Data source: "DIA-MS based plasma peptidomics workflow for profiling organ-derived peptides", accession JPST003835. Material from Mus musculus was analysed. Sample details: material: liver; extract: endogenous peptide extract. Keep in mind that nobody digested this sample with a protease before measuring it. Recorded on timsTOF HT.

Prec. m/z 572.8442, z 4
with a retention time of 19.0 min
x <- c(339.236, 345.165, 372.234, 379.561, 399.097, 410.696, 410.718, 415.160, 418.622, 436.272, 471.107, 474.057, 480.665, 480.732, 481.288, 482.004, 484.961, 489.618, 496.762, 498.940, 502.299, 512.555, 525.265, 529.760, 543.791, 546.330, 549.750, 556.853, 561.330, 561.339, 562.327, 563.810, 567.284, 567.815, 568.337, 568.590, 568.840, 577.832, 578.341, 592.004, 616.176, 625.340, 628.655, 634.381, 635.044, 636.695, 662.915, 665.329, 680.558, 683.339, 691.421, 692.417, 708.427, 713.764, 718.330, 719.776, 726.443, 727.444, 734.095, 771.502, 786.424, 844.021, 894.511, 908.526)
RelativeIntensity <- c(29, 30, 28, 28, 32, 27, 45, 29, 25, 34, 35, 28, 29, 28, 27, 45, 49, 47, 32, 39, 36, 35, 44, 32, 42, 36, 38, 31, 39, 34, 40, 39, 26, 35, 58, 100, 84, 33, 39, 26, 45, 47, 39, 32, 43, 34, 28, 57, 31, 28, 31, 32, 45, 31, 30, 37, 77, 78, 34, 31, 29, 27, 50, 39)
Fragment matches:
502.299,y9-H2O^2
561.339,y5
568.337,p-H2O^4
568.590,p-NH3^4
568.840,b11-H2O^2
634.381,b12^2
726.443,b14^2
908.526,y8
Shortlist:
1. AGIKKKGERADLIAYLKKATN (90%)
Molecular formula: C102H178N30O29 | Calculated mass: 2287.3376 Da | Protein: Cytochrome c, somatic (Cycs, P62897) | Protein positions: 84-104 | Protein's organism: Mus musculus | Observed mass: 2287.348 Da | Order not shown by the fragments: A1-L12, Y15-L16, K17-N21